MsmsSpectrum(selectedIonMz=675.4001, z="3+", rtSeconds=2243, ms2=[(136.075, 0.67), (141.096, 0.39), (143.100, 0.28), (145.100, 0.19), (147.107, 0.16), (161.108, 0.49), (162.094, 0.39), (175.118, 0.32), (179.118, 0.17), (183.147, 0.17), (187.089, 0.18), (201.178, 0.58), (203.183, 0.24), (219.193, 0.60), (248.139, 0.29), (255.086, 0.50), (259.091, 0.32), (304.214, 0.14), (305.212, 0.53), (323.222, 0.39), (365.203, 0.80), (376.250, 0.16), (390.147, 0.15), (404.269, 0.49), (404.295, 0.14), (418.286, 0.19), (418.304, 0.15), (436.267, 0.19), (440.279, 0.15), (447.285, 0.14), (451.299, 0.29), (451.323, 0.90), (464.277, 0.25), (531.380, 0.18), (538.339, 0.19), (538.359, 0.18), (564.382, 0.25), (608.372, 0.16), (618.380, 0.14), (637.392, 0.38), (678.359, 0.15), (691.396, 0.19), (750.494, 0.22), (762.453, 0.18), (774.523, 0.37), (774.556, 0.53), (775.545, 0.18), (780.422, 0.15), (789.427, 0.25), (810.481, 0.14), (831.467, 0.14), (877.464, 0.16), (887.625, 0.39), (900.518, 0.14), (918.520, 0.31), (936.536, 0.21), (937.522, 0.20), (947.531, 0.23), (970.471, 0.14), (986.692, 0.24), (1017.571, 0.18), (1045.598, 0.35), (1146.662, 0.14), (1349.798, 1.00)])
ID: (+304.21)-LLGSSSSPIQIWK(+304.21) (very strong, 99%)
Formula: C79[13C]14H154N22[15N]2O25
Monoisotopic mass: 2023.1927 Da
Mass error: -7.0 ppm
Share of listed intensity explained: 23%
Backbone bonds with an ion: 9 of 12
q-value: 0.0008
Residues the ladder does not order: G3-S4, P8-I9
Fragment ions:
m/z 305.212: tag ion
m/z 418.304: b1
m/z 451.323: y1
m/z 531.380: b2
m/z 637.392: y2
m/z 750.494: y3
m/z 762.453: b5
m/z 918.520: b7-H2O
m/z 936.536: b7
m/z 1146.662: b9
m/z 1349.798: y9

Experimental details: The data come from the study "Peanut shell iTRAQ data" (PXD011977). Sample origin: Arachis hypogaea. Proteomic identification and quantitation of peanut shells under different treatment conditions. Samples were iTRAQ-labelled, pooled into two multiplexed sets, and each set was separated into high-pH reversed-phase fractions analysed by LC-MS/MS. Sample details: run type: fraction series; material: shell; extract: high-pH reversed-phase peptide fraction; itraq channels: mixed treatment conditions. Digestion enzyme: trypsin. Measured on TripleTOF 5600.